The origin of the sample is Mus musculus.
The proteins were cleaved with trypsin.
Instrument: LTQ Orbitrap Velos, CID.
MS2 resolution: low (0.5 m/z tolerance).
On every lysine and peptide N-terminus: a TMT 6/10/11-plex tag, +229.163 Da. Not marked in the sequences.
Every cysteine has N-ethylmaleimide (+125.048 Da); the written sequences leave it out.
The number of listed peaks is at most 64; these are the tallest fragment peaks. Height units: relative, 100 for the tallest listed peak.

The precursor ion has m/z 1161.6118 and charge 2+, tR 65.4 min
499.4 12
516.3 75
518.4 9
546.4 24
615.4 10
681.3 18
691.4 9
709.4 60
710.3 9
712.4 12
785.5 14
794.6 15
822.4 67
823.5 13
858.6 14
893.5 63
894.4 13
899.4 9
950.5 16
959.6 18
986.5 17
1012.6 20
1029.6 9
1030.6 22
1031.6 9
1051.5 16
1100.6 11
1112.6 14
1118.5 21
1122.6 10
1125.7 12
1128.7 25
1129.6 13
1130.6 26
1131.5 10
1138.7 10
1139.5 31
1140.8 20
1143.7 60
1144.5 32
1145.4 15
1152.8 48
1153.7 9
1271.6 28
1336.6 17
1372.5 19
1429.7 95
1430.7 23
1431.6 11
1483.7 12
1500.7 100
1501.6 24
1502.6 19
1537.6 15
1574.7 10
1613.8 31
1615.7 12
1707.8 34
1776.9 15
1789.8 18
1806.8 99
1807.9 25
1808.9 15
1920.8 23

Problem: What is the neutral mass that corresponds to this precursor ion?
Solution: The expression (m/z − 1.00728) × 2 evaluates to 2321.209 Da.

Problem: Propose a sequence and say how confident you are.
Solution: ATGSYIAGTNGNSNGLVPMLR, 0.99

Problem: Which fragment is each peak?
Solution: {"516.3": "y4", "518.4": "a4", "546.4": "b4", "615.4": "y5", "681.3": "a5", "691.4": "b5-18", "709.4": "b5", "710.3": "b5 isotope", "785.5": "y7", "822.4": "b6", "823.5": "b6 isotope", "893.5": "b7", "894.4": "b7 isotope", "899.4": "y8", "950.5": "b8", "986.5": "y9", "1051.5": "b9", "1100.6": "y10", "1152.8": "prec-18^2", "1271.6": "y12", "1336.6": "b12", "1372.5": "y13", "1429.7": "y14", "1430.7": "y14 isotope", "1483.7": "y15-17", "1500.7": "y15", "1501.6": "y15 isotope", "1537.6": "b14", "1613.8": "y16", "1707.8": "b16", "1776.9": "y17", "1789.8": "b17-17", "1806.8": "b17", "1807.9": "b17 isotope", "1920.8": "y19"}

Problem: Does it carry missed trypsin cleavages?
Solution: Zero missed sites.

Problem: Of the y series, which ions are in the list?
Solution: y4, y5, y7, y8, y9, y10, y12, y13, y14, y15, y16, y17 and y19.

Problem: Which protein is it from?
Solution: Ribonucleoside-diphosphate reductase large subunit (Rrm1, P07742), residues 257 to 277.

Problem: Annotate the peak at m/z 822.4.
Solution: Peak m/z 822.4 -> b6: the first 6 residues (ATGSYI), charge 1+.